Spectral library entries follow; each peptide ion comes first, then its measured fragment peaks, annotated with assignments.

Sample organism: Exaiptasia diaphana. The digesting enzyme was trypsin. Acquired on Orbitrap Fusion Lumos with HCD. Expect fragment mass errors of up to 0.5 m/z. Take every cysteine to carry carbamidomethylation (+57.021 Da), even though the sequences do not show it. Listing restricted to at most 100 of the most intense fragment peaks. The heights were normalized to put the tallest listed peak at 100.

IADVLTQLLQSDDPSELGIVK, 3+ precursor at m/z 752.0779
120.1; 72,
129.1; 33 "y1-H2O",
130.2; 25,
136.1; 33,
147.1; 29 "y1",
157.2; 24 "a2",
175.1; 20,
185.1; 37 "b2",
187.1; 27,
199.2; 24,
201.2; 20,
213.1; 28,
215.1; 22,
227.2; 18,
228.2; 18,
230.2; 30,
242.2; 34,
243.2; 22,
244.2; 21,
246.2; 28 "y2",
284.2; 22,
297.2; 32,
298.2; 23,
300.2; 46 "b3",
328.2; 20,
343.3; 30,
355.3; 24,
360.2; 21,
371.3; 32,
388.2; 24,
399.2; 36 "b4",
413.2; 19,
416.3; 34 "y4",
422.1; 56,
427.3; 21,
428.3; 23,
429.2; 20,
439.5; 21,
456.3; 22,
482.3; 20,
483.3; 19,
484.4; 26 "a5 or b9++",
487.3; 21,
512.4; 33 "b5",
513.3; 20,
529.4; 32 "y5",
530.3; 21,
558.3; 30,
559.3; 19,
569.4; 18,
595.3; 20 "b6-H2O",
596.3; 18,
597.3; 19,
599.3; 20,
606.4; 20,
611.3; 21,
613.3; 20 "b6",
624.4; 20,
629.3; 38,
630.4; 19,
635.5; 33,
645.3; 18,
670.3; 22,
679.3; 20,
696.6; 18,
697.5; 23,
707.3; 19,
708.5; 22,
714.4; 19,
723.4; 27 "b7-H2O",
724.4; 34 "b7-NH3",
734.4; 22,
735.3; 20,
741.5; 56 "b7",
742.5; 40,
743.6; 37,
745.5; 29 "y7",
746.5; 22,
761.4; 20,
840.6; 43,
842.6; 100 "y8",
843.6; 75,
844.6; 41,
849.6; 20,
854.6; 49 "b8",
855.5; 27 "b8 iso1",
870.4; 26,
875.5; 35,
941.6; 18,
957.5; 35 "y9",
958.5; 23 "y9 iso1",
967.6; 18 "b9",
988.5; 18,
1072.6; 31 "y10",
1073.5; 25 "y10 iso1",
1159.6; 63 "y11",
1160.7; 43 "y11 iso1",
1270.7; 23 "y12-NH3",
1271.6; 19 "y12-NH3 iso1",
1287.7; 28 "y12"
P(correct): 0.99

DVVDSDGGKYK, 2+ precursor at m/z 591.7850
120.1; 11,
129.2; 75 "y1-H2O",
130.2; 25,
131.1; 14,
136.0; 19,
147.1; 35 "y1",
155.2; 19,
175.2; 14,
183.1; 12,
184.1; 10,
185.2; 11,
186.2; 9,
187.2; 100 "a2",
190.1; 9,
193.1; 9,
199.2; 10,
200.2; 20,
201.1; 10,
213.2; 15,
215.2; 68 "b2",
216.2; 14,
228.2; 21,
229.1; 11,
234.2; 9,
240.2; 8,
243.1; 9,
244.2; 11,
246.1; 15,
257.2; 9,
258.3; 12,
273.1; 12,
274.1; 13,
275.2; 31,
276.2; 10,
291.2; 10,
314.2; 11 "b3",
319.2; 15,
373.4; 8,
376.2; 9,
377.4; 10,
392.4; 9,
404.5; 9,
419.5; 11,
459.3; 11,
470.5; 18,
474.4; 9,
476.3; 17,
479.4; 11,
484.7; 25,
485.4; 10,
486.2; 11,
491.2; 9,
495.3; 9 "y4",
504.4; 10,
511.1; 10,
517.0; 23,
519.2; 12,
528.4; 10,
531.4; 9,
533.4; 9,
534.3; 12 "y10++ or y5-H2O",
538.7; 17,
539.6; 12,
540.5; 8,
541.4; 8,
542.4; 11,
552.4; 26 "y5",
556.4; 10,
557.4; 13,
558.6; 10,
559.4; 10,
560.4; 16,
564.4; 12,
565.6; 11,
569.5; 11,
573.4; 17,
574.5; 32,
582.6; 26,
583.5; 25,
586.4; 9,
613.7; 13,
614.4; 13,
623.0; 81,
624.0; 18,
659.3; 15,
667.4; 9 "y6",
673.5; 12,
678.5; 10,
723.6; 10,
754.5; 33 "y7",
755.5; 14 "y7 iso1",
838.5; 14,
851.4; 10 "y8-H2O",
852.5; 10 "y8-NH3",
869.5; 67 "y8",
870.5; 33 "y8 iso1",
968.5; 55 "y9",
969.6; 32 "y9 iso1",
970.5; 18,
1147.7; 9
P(correct): 0.95

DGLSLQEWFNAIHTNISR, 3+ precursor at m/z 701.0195
120.1; 100 "imm(F)",
129.1; 48,
130.1; 37,
136.1; 43,
147.1; 32,
159.1; 38 "imm(W)",
173.1; 54 "b2",
175.1; 36 "y1",
183.1; 28,
185.1; 24,
187.1; 28,
199.2; 27,
201.2; 70,
226.1; 24,
227.1; 23,
229.1; 30,
242.2; 36,
243.2; 25,
244.1; 39,
258.2; 57 "a3",
262.1; 41 "y2",
286.2; 39 "b3",
300.2; 23,
312.2; 24,
315.2; 38,
345.2; 24 "a4",
354.2; 40,
355.2; 61 "b4-H2O",
356.2; 23,
357.2; 23,
373.3; 27 "b4",
425.2; 42,
428.3; 30,
441.2; 50,
442.4; 26,
456.3; 23,
457.2; 28,
458.2; 38,
459.3; 30,
475.2; 26,
489.3; 28 "y4",
513.4; 33 "y9++",
527.4; 27,
559.3; 23,
572.4; 25 "y5-H2O",
574.2; 24,
586.4; 33,
587.3; 35,
588.3; 27,
590.4; 54 "y5",
591.4; 25 "y5 iso1",
601.2; 29,
616.4; 25,
622.3; 23 "b11-H2O++",
630.3; 24,
650.4; 23,
655.6; 23,
666.4; 41,
669.5; 24,
671.4; 41,
672.3; 26,
673.4; 33,
679.6; 28,
680.5; 44,
683.4; 42,
684.3; 49,
685.5; 25,
688.4; 25,
692.5; 27,
727.5; 96 "y6",
728.5; 42 "y6 iso1",
735.6; 29 "y12-H2O++",
736.4; 24,
744.6; 53 "y12++",
745.7; 24,
749.5; 23,
750.5; 31,
791.5; 37,
799.3; 42,
800.1; 93,
801.3; 39,
808.5; 60 "y13++",
840.5; 52 "y7",
841.6; 29 "y7 iso1",
849.5; 34,
850.6; 24,
864.6; 26,
865.5; 29,
872.3; 39,
893.6; 28 "y8-H2O",
908.8; 38 "y15++",
909.6; 25,
911.6; 53 "y8",
912.5; 29,
913.5; 26,
1025.6; 55 "y9",
1026.5; 44 "y9 iso1",
1040.6; 23,
1172.6; 45 "y10",
1173.6; 36 "y10 iso1"
P(correct): 0.99

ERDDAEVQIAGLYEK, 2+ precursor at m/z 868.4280
129.2; 48 "y1-H2O",
130.1; 35,
136.1; 61 "imm(Y)",
147.2; 51 "y1",
175.1; 14,
185.1; 10,
213.2; 11,
214.2; 13,
216.2; 11,
228.1; 9,
240.2; 19,
242.1; 23,
248.1; 16,
258.2; 50 "a2",
265.2; 12,
269.2; 10 "b2-NH3",
276.2; 46 "y2",
277.3; 9,
286.2; 10 "b2",
293.1; 21,
294.2; 9,
334.2; 12,
341.1; 9,
377.3; 9,
393.2; 12,
401.2; 13 "b3",
408.3; 19,
439.3; 76 "y3",
440.3; 14 "y3 iso1",
445.2; 22,
463.3; 24,
472.4; 34 "b8++",
499.5; 14,
516.3; 40 "b4",
517.4; 10 "b4 iso1",
529.0; 30,
530.1; 11,
536.4; 17,
539.4; 41,
552.4; 21 "y4",
553.4; 12,
562.2; 9,
564.5; 18,
570.3; 11 "b5-NH3",
587.3; 12 "b5",
593.0; 16,
609.4; 37 "y5",
610.4; 11 "y5 iso1",
651.4; 13,
680.4; 46 "y6",
681.3; 19 "y6 iso1",
688.4; 13 "a6",
689.5; 9,
698.3; 10 "b6-H2O",
716.4; 53 "b6",
717.3; 11 "b6 iso1",
766.3; 9,
787.4; 14,
788.5; 17,
793.6; 21 "y7",
804.1; 24 "y14++",
806.5; 9,
815.4; 41 "b7",
816.5; 13 "b7 iso1",
850.7; 14,
859.7; 60 "p-H2O++",
870.4; 9,
904.6; 9 "y8-NH3",
915.5; 14 "a8",
921.5; 14 "y8",
925.5; 14 "b8-H2O",
926.6; 9 "b8-H2O iso1",
943.5; 100 "b8",
944.5; 40 "b8 iso1",
998.6; 88,
1020.7; 13 "y9",
1021.8; 12,
1028.6; 45,
1029.6; 20,
1056.6; 47 "b9",
1057.5; 15 "b9 iso1",
1099.5; 23,
1100.6; 10,
1127.6; 43 "b10",
1128.6; 17 "b10 iso1",
1156.7; 11 "a11",
1161.7; 55,
1184.6; 96 "b11",
1185.6; 42 "b11 iso1",
1220.7; 12 "y11",
1269.7; 46,
1270.7; 27,
1274.9; 14,
1297.7; 54 "b12",
1298.7; 31 "b12 iso1",
1361.7; 13,
1432.8; 21 "y13-H2O or a13",
1433.8; 10,
1460.7; 14 "b13",
1461.8; 11 "b13 iso1"
P(correct): 0.99

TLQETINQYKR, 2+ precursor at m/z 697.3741
120.1; 24,
129.1; 100,
130.1; 16,
136.1; 13 "imm(Y)",
143.2; 8,
144.1; 17,
147.1; 19,
175.2; 25 "y1",
186.1; 10,
187.2; 78 "a2",
188.2; 8,
199.2; 10,
200.2; 10,
204.2; 29,
212.1; 8,
215.2; 22 "b2",
216.2; 8,
226.2; 17,
230.2; 8,
232.1; 7,
240.1; 11,
241.1; 8,
242.2; 7,
244.2; 8,
257.2; 24,
258.1; 17,
262.1; 22,
276.2; 12,
303.3; 8 "y2",
319.2; 12,
343.2; 12 "b3",
369.2; 8,
387.3; 13,
430.2; 7,
431.4; 8,
454.5; 7,
461.6; 8,
466.3; 25 "y3",
467.3; 8 "y3 iso1",
472.4; 8 "b4",
502.3; 8,
517.3; 9,
526.4; 7 "y8++",
536.4; 9,
555.4; 9,
560.3; 8,
572.6; 16,
573.4; 12,
581.3; 15,
582.0; 55,
590.5; 22 "y9++",
594.4; 12 "y4",
622.4; 10,
632.6; 7,
633.9; 20,
645.5; 10,
647.0; 16 "y10++",
648.0; 10,
679.2; 9,
680.3; 12,
687.6; 9,
688.7; 28,
689.5; 7,
691.5; 10,
708.5; 33 "y5",
709.5; 15 "y5 iso1",
718.4; 8,
719.3; 8,
750.5; 8,
773.4; 8,
821.5; 25 "y6",
822.5; 8 "y6 iso1",
830.4; 10,
847.4; 10,
860.5; 8,
905.5; 7 "y7-NH3",
922.6; 57 "y7",
923.5; 25 "y7 iso1",
929.5; 11,
962.5; 10,
963.5; 8,
988.6; 41,
989.6; 25,
990.6; 8,
1033.6; 17 "y8-H2O",
1034.6; 12,
1051.7; 59 "y8",
1052.6; 34 "y8 iso1",
1063.5; 7 "a9",
1076.6; 8,
1082.6; 11,
1109.6; 19,
1110.5; 11,
1162.7; 18,
1163.7; 14,
1169.7; 13,
1179.7; 47 "y9",
1180.7; 27 "y9 iso1",
1191.6; 11,
1266.7; 19
P(correct): 0.99